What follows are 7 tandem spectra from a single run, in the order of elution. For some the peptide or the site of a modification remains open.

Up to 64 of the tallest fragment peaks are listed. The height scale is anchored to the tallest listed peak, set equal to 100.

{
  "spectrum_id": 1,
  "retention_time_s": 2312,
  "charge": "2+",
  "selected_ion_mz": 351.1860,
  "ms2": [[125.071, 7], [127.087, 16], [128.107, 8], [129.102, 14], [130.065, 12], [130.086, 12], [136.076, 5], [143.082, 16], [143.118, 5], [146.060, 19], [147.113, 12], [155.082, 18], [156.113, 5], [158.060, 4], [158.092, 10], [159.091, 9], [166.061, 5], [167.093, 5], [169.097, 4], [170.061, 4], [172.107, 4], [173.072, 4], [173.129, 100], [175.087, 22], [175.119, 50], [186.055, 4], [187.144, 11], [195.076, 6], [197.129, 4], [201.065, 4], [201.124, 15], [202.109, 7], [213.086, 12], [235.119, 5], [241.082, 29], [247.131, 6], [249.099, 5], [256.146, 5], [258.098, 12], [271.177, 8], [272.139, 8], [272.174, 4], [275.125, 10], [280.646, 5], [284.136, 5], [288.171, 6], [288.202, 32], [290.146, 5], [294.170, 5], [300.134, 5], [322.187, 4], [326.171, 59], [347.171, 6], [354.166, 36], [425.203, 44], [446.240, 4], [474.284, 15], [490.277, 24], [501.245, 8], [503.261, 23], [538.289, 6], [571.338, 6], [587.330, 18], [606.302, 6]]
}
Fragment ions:
mz,ion
127.087,a2
155.082,b2
158.092,y1-NH3
175.119,y1
272.139,y2-H2O
290.146,y2
347.171,y3
Potential peptides:
  PGLSGDR [20%]
  TPVGGDR [15%]
  anything else [65%]

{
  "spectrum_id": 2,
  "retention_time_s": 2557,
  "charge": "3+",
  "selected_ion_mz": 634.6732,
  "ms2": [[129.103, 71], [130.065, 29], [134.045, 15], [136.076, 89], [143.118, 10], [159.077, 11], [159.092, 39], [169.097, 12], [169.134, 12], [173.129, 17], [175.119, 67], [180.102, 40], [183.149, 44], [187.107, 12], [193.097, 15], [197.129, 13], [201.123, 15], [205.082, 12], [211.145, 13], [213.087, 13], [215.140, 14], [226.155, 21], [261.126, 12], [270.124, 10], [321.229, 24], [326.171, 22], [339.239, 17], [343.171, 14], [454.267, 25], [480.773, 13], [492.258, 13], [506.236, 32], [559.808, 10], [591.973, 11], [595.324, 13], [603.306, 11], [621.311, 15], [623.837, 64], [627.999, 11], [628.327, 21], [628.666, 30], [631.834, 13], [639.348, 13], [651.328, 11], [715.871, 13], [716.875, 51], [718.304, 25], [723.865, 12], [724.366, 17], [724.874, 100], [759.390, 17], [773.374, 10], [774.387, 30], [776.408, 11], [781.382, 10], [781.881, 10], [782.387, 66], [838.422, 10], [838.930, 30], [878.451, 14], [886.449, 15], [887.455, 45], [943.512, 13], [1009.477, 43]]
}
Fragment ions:
mz,ion
159.077,internal-AS
159.092,imm(W)
169.097,internal-PA
175.119,y1
183.149,internal-PI-CO
211.145,internal-PI
226.155,b2
321.229,b3-H2O
326.171,internal-PID
339.239,b3
454.267,b4
480.773,y8^2
559.808,y10^2
591.973,y16^3
595.324,y11^2
623.837,y12^2
628.666,prec-H2O^3
715.871,y13-H2O^2
724.874,y13^2
782.387,y14^2
838.930,y15^2
878.451,y16-H2O^2
887.455,y16^2
943.512,y8-NH3
Potential peptides:
  KPIDW(ox)GAASPAVQSFRR [75%]
  anything else [25%]

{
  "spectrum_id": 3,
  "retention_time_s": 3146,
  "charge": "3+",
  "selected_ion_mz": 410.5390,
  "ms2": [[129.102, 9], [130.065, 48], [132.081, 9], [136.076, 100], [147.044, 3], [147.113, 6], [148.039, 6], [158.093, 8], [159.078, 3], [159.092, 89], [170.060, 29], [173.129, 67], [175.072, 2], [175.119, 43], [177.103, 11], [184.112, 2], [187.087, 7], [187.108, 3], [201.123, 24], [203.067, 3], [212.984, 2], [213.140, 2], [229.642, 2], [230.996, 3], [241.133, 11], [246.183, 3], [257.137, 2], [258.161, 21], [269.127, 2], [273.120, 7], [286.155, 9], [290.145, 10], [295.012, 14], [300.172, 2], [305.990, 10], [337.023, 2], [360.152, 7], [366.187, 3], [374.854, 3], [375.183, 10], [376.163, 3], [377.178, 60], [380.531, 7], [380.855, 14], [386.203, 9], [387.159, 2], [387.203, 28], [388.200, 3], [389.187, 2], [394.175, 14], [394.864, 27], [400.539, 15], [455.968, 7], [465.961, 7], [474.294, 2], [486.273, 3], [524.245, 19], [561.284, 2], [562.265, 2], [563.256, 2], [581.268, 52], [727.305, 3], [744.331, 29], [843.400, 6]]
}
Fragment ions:
mz,ion
136.076,imm(Y)
158.093,y1-NH3
159.092,imm(W)
173.129,a2
175.072,internal-SD-CO
175.119,y1
201.123,b2
203.067,internal-SD
258.161,internal-WV-CO
273.120,y2-NH3
286.155,internal-WV
290.145,y2
300.172,internal-LW
360.152,y3-NH3
377.178,y3
387.203,b3
486.273,b4
524.245,y4
563.256,y5-H2O
581.268,y5
727.305,y6-NH3
744.331,y6
843.400,y7
Potential peptides:
  SLWVYGFSDR [99%]
Molecular formula: C58H80N14O16
Backbone bonds with an ion: 8 of 9

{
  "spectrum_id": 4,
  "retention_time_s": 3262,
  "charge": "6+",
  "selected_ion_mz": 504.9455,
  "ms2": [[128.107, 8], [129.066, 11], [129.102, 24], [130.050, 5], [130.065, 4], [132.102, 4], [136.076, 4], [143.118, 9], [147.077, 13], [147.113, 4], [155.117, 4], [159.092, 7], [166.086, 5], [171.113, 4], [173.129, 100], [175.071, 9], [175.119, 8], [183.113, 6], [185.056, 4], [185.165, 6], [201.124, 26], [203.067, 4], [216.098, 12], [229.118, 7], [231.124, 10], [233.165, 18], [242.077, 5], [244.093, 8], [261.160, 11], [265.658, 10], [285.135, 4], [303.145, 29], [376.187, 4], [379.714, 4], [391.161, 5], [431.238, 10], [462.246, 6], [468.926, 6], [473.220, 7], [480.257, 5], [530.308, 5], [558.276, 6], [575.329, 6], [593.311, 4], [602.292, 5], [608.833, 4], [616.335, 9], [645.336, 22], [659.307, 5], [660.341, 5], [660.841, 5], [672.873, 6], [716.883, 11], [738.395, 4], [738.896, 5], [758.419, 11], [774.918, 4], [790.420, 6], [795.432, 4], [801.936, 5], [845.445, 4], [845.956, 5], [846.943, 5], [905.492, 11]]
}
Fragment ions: none
Potential peptides: not identified

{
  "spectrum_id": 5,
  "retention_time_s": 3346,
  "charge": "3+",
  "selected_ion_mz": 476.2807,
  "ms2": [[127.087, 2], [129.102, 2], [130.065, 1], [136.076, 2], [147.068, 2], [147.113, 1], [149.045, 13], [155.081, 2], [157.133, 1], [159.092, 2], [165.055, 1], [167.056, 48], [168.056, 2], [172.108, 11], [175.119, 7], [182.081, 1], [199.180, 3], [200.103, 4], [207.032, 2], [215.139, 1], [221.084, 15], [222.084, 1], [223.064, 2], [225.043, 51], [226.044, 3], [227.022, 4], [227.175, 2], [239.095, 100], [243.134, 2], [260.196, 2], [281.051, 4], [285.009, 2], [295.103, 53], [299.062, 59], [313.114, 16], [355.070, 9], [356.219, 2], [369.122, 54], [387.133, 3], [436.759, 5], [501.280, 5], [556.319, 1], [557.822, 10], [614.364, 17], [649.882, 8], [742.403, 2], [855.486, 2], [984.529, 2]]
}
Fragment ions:
mz,ion
159.092,imm(W)
172.108,a2
175.119,y1
200.103,b2
436.759,y6^2
501.280,y7^2
556.319,y4-NH3
557.822,y8^2
614.364,y9^2
649.882,y10^2
742.403,y5-NH3
855.486,y6-NH3
984.529,y7-NH3
Potential peptides:
  (cam)-AALLELWELRR [40%]
  anything else [60%]

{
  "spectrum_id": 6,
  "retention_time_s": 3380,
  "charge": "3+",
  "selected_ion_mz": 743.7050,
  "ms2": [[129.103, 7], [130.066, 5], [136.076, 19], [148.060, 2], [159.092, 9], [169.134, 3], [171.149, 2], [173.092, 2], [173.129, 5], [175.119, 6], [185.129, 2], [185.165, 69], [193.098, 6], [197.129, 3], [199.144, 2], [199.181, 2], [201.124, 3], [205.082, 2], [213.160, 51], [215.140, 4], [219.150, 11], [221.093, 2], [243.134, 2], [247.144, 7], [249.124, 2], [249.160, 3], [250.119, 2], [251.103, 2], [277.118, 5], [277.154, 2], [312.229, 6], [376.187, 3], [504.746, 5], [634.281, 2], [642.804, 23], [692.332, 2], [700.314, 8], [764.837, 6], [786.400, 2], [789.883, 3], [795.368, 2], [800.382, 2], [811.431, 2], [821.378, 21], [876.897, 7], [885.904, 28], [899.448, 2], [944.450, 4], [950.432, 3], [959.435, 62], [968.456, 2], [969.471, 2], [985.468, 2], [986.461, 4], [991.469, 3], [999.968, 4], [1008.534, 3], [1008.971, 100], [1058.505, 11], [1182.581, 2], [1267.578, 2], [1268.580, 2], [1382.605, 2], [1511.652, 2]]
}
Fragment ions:
mz,ion
129.103,y1-H2O
130.066,y2-NH3^2
136.076,imm(Y)
171.149,internal-VV-CO
173.129,internal-VT-CO
185.165,a2
199.144,internal-VV
201.124,internal-VT
213.160,b2
249.160,internal-IY-CO
277.154,internal-IY
312.229,b3
885.904,y14-H2O^2
950.432,y15-H2O^2
959.435,y15^2
968.456,b16-H2O^2
969.471,y7
999.968,y16-H2O^2
1008.971,y16^2
1058.505,y17^2
Potential peptides:
  LVVEC(cam)VMN(deam)NVTC(cam)TRIYEK [20%]
  LVVEC(cam)VMNN(deam)VTC(cam)TRIYEK [15%]
  anything else [65%]

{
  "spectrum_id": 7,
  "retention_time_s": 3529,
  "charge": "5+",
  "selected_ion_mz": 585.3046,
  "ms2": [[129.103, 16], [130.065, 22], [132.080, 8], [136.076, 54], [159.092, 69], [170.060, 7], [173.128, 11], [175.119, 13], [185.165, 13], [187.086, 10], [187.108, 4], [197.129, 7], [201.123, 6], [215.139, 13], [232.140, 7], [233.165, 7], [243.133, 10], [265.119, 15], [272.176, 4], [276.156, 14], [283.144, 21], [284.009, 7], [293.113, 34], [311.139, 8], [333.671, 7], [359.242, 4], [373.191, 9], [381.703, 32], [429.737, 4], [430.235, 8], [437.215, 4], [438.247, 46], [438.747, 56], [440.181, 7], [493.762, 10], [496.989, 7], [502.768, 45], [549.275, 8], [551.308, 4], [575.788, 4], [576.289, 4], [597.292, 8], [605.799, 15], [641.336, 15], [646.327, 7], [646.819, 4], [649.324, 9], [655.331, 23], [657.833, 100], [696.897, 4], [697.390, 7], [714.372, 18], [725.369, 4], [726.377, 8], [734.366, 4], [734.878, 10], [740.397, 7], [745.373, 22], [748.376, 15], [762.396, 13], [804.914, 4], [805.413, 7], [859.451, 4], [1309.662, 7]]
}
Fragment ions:
mz,ion
136.076,imm(Y)
159.092,imm(W)
175.119,y1
215.139,a2
232.140,y2
243.133,b2
265.119,internal-YE-CO
276.156,y4^2
283.144,internal-FY-CO
293.113,internal-YE
311.139,internal-FY
373.191,y6-NH3^2
381.703,y6^2
429.737,y7-NH3^2
437.215,b3
438.247,y7^2
440.181,internal-FYE
493.762,y8-H2O^2
502.768,y8^2
551.308,y4
575.788,y9-NH3^2
576.289,y9-NH3^2 isotope
597.292,b10-NH3^2
605.799,b10^2
646.327,b11-H2O^2
646.819,b11-NH3^2
649.324,y10-NH3^2
655.331,b11^2
657.833,y10^2
714.372,y11^2
745.373,y6-NH3
748.376,b12^2
762.396,y6
804.914,b13^2
805.413,b13^2 isotope
1309.662,b11
Potential peptides:
  EIH(cam)SC(cam)KVLEGVWIFYELPNYRGR [40%]
  (cam)-EIHSC(cam)KVLEGVWIFYELPNYRGR [20%]
  EIHSC(cam)K(cam)VLEGVWIFYELPNYRGR [5%]
  anything else [35%]

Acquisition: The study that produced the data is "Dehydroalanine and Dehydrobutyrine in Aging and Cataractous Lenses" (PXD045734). Taxon: Homo sapiens. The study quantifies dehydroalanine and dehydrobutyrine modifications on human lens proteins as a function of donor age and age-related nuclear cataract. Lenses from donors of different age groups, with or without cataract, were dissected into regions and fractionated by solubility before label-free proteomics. Lens regions homogenized and split into water-soluble, urea-soluble and urea-insoluble fractions; reduced, alkylated, trypsin-digested, STAGE-tip cleaned; nanoLC C18 90-min gradient, Q Exactive Plus, data-dependent HCD MS/MS. The sample: material: lens fiber cells; extract: urea-insoluble fraction; lens region: inner nucleus. Proteins were proteolysed with trypsin. Fragmentation was done with HCD.